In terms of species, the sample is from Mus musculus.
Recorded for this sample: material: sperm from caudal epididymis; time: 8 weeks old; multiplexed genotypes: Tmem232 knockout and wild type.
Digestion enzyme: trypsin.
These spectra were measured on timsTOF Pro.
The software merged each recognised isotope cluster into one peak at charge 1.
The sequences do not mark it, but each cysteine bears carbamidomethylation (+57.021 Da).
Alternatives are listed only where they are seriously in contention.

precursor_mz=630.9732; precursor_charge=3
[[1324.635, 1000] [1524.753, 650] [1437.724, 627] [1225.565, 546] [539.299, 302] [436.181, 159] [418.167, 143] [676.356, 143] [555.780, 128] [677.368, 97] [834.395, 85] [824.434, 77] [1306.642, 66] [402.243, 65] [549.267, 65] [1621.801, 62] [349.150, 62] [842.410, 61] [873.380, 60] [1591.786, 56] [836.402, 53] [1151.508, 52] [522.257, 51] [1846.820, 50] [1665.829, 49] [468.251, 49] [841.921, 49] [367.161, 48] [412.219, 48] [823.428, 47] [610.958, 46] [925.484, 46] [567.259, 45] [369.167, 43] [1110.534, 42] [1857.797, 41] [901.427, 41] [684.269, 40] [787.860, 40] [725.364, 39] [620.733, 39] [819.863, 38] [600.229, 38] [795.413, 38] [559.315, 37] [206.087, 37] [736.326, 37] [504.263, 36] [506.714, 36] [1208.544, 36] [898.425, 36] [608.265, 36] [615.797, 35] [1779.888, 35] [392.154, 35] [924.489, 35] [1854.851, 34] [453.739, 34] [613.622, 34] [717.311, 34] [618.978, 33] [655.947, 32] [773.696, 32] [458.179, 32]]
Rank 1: (pyro)-QPGTSLVDADTFHHQVR, near certain
Formula: C82H123N25O27
Precursor mass error: -2.2 ppm
Matched intensity: 70%
Cleavages seen: 12 of 16
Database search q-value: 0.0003
Protein match: Emerin (Emd, O08579)
Location: 120-136
Residues the ladder does not order: G3-T4, A9-D10, Q15-R17
Matched peaks: [(349.150, "b4-H2O"), (367.161, "b4"), (402.243, "y3"), (412.219, "y6^2+"), (436.181, "b5-H2O"), (453.739, "y7-H2O^2+"), (539.299, "y4"), (549.267, "b6-H2O"), (555.780, "y9^2+"), (676.356, "y5"), (736.326, "b14-H2O^2+"), (823.428, "y6"), (834.395, "b9-H2O"), (841.921, "y15^2+"), (924.489, "y7"), (1110.534, "y9"), (1208.544, "y10-NH3"), (1225.565, "y10"), (1306.642, "y11-H2O"), (1324.635, "y11"), (1437.724, "y12"), (1524.753, "y13"), (1665.829, "y15-NH3"), (1779.888, "y16")]